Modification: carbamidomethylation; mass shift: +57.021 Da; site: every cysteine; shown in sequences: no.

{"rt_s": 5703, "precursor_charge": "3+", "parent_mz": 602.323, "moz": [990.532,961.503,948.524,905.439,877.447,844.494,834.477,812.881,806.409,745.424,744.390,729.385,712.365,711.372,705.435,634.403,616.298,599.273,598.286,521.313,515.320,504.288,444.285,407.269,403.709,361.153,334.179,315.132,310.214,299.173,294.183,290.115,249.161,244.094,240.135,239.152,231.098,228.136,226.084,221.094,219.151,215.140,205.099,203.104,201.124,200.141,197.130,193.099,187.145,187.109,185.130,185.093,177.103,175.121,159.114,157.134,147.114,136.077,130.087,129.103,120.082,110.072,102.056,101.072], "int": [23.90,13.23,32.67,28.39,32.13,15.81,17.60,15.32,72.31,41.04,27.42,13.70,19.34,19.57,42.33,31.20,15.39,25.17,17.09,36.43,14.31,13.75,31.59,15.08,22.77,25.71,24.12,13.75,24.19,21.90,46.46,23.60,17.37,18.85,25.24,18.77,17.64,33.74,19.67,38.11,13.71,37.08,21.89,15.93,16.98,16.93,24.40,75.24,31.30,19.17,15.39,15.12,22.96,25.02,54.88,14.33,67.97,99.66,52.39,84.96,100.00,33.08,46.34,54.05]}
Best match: QKTEELQNEAINLFK
Reliability: 99%
Other possibilities: none in contention
Monoisotopic mass: 1803.9367 Da | Intensity explained: 42% | Cleavages seen: 10 of 14 | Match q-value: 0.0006 | From protein: Heat shock protein SSC1, mitochondrial (SSC1, P83784) | Residues: 616-630 | Organism: Candida albicans | Measured neutral mass: 1803.947 Da | Stretches of unproven order: Q1-E5
Ions assigned: a1 at 101.07 | Imm-E at 102.06 | Imm-F at 120.08 | y1-H2O at 129.10 | y1-NH3 at 130.09 | y1 at 147.11 | b2-H2O at 239.15 | b2-NH3 at 240.14 | y2 at 294.18 | int AIN at 299.17 | int NEA at 315.13 | y3 at 407.27 | y4-NH3 at 504.29 | y4 at 521.31 | b5-H2O at 598.29 | b5-NH3 at 599.27 | b5 at 616.30 | y5 at 634.40 | y6 at 705.44 | b6-H2O at 711.37 | b6-NH3 at 712.37 | b6 at 729.39 | y7 at 834.48 | y8 at 948.52

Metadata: Source species: Candida albicans. Sample conditions: material: isolated mitochondria; extract: FASP trypsin digest. Digestion protease: trypsin. Data were collected with HCD fragmentation on LTQ Orbitrap Elite.